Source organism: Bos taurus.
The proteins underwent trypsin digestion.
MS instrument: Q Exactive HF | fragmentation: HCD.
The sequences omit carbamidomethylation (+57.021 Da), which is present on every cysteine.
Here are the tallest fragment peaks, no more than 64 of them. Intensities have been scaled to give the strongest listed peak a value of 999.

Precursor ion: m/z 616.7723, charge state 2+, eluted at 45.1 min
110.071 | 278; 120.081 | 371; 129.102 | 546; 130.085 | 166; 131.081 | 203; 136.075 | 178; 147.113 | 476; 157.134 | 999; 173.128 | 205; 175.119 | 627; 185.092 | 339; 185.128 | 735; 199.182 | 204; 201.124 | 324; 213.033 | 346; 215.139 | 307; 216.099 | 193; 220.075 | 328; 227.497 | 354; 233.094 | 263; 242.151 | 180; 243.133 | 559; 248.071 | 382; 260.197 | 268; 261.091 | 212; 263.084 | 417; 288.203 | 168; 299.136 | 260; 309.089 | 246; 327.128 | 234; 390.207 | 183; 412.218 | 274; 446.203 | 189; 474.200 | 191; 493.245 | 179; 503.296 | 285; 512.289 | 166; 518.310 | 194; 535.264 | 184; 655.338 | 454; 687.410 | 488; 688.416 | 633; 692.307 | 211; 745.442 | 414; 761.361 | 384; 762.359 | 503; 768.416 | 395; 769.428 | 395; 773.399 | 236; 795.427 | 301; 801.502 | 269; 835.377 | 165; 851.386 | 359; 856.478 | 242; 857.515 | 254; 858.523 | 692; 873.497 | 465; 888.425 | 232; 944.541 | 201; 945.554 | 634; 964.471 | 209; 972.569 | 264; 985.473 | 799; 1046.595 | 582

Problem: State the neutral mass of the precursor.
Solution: Neutral mass = 2 × (m/z − 1.00728) = 1231.530 Da.

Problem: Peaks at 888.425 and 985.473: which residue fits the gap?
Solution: A difference of 97.048 is observed; it matches proline (P), residue mass 97.053.

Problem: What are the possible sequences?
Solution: SCPDNFFAFK (prob. 99%)

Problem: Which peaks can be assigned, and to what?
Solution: 120.081 -> imm F, 129.102 -> y1-H2O, 130.085 -> y1-NH3, 147.113 -> y1, 220.075 -> a2, 248.071 -> b2, 493.245 -> y8²⁺, 512.289 -> y4, 773.399 -> y6, 888.425 -> y7, 985.473 -> y8

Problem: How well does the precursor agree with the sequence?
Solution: -2.6 ppm, based on a calculated m/z of 616.7739.

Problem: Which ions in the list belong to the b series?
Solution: b2.